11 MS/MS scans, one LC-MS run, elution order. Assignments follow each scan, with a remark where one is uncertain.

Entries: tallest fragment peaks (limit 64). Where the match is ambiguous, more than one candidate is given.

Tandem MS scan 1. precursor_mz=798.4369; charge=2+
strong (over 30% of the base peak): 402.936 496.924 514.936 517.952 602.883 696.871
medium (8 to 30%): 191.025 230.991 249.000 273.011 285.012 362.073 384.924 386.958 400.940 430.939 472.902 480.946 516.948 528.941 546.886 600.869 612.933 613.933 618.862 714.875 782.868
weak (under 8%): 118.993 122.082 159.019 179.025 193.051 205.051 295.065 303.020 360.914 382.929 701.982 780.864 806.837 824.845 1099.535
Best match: unassigned

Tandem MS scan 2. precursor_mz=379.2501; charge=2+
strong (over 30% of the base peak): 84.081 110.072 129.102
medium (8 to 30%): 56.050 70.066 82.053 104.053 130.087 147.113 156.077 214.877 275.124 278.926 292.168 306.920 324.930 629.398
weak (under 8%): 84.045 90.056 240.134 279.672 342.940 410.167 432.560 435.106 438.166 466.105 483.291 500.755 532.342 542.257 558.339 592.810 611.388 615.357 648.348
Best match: KPAVSKK (confidence 0.55); KPVGKTK (confidence 0.15); something else (confidence 0.30)
Another sequence also explains some of the peaks.
Ions assigned (top candidate): 147.113: y_1 | 532.342: y_5 | 629.398: y_6 | 483.291: b_5 | 611.388: b_6 | 129.102: y_1-H2O | 130.087: y_1-NH3 | 70.066: immonium P | 84.081: immonium K-NH3

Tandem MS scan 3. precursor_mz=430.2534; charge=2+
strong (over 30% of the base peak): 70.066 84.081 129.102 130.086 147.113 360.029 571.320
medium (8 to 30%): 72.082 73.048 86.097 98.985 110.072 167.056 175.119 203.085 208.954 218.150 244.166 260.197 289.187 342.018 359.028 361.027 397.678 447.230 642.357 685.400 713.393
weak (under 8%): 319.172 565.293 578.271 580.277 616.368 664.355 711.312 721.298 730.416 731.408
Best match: SRVIDAAK (confidence 0.70); something else (confidence 0.30)
Ions assigned: 147.113: y_1 | 218.150: y_2 | 289.187: y_3 | 616.368: y_6 | 571.320: b_5 | 642.357: b_6 | 713.393: b_7 | 129.102: y_1-H2O | 130.086: y_1-NH3 | 685.400: a_7 | 72.082: immonium V | 84.081: immonium K-NH3 | 86.097: immonium L/I

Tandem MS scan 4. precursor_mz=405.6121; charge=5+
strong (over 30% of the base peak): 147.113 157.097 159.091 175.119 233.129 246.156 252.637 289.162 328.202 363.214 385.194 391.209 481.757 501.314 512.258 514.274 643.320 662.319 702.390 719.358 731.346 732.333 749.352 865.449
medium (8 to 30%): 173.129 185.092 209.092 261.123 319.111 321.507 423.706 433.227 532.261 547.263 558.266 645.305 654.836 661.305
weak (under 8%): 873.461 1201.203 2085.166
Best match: no peptide assigned

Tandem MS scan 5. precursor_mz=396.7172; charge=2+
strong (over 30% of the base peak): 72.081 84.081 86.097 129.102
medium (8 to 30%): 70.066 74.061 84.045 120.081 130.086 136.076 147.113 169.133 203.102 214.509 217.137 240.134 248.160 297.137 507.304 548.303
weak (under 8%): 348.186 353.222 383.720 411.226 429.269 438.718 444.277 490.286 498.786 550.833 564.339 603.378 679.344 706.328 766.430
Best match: no confident match

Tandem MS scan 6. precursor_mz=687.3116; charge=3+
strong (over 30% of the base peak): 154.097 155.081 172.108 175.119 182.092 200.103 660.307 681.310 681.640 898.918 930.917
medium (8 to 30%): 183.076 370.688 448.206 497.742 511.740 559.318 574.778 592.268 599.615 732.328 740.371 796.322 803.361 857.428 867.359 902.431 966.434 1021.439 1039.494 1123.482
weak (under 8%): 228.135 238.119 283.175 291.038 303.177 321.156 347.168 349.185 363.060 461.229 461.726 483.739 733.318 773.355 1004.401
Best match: no peptide assigned

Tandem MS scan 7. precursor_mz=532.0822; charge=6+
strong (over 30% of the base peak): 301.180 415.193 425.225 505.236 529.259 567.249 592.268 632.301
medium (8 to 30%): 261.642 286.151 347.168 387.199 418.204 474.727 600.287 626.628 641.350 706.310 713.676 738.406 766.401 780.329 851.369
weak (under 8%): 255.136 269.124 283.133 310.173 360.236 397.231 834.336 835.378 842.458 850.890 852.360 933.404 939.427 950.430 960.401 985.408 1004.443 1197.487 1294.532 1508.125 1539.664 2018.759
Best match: no peptide assigned

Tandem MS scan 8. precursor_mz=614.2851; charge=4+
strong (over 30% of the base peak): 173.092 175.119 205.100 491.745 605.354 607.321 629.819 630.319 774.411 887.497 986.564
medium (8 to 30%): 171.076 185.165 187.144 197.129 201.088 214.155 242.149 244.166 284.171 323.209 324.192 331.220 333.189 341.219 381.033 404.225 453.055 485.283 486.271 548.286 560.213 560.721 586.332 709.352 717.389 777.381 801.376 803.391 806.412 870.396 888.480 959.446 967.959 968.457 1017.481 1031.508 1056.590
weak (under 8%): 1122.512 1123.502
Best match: no reliable match

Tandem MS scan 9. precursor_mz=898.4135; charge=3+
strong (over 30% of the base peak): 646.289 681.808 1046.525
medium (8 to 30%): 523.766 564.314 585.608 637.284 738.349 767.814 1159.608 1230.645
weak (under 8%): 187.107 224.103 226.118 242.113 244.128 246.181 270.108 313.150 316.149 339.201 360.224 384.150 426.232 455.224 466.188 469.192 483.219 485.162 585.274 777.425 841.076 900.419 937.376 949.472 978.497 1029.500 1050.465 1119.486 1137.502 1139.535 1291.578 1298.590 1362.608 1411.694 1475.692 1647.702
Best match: FDCTENGLPSVCMHLTLCFSYKGK (confidence 0.40); something else (confidence 0.60)
Ions assigned: 1046.525: y_9 | 523.766: y_9(2+) | 1159.608: y_10 | 187.107: y_2-NH3 | 564.314: y_5-H2O | 1029.500: y_9-NH3

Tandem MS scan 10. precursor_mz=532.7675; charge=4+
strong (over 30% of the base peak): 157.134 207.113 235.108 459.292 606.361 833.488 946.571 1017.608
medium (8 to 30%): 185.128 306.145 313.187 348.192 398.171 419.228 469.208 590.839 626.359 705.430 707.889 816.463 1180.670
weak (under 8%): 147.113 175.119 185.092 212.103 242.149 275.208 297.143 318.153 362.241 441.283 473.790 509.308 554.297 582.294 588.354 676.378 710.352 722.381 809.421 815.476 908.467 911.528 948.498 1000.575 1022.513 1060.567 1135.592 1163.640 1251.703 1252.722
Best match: not identified
Several fragments fit a peptide of similar m/z: AIYAYALQVFPSKK (3+, m/z 533.64): 147.113: y_1 | 185.128: b_2 | 275.208: y_2 | 348.192: b_3 | 362.241: y_3 | 419.228: b_4 | 459.292: y_4 | 582.294: b_5 | 606.361: y_5 | 705.430: y_6 | 833.488: y_7 | 946.571: y_8 | 1017.608: y_9 | 1180.670: y_10 | 1251.703: y_11

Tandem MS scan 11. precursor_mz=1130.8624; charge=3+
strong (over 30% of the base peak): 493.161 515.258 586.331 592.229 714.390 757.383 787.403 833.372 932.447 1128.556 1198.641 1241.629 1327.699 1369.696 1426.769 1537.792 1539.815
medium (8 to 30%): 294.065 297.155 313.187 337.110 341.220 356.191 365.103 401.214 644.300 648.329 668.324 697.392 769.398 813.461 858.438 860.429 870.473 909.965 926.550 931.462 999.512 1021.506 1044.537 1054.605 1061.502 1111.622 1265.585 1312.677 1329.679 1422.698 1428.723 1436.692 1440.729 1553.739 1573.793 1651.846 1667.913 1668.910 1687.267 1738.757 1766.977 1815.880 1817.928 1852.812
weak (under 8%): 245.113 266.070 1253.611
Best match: unidentified
Several fragments fit a peptide of similar m/z: TTQLIEMLHADMSVPFPEGFVIANDVDNKR (3+, m/z 1129.89): 931.462: y_8 | 1044.537: y_9 | 1253.611: b_11 | 1573.793: y_14 | 1817.928: y_16

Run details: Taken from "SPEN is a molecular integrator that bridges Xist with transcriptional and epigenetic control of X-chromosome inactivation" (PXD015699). The origin of the sample is Mus musculus. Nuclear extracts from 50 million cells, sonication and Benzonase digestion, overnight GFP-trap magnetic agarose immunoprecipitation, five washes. Experimental condition: material: nuclear extract; extract: GFP-trap immunoprecipitate. Digestion of the proteins employed trypsin. Spectra were acquired by HCD fragmentation; the instrument was Q Exactive HF-X.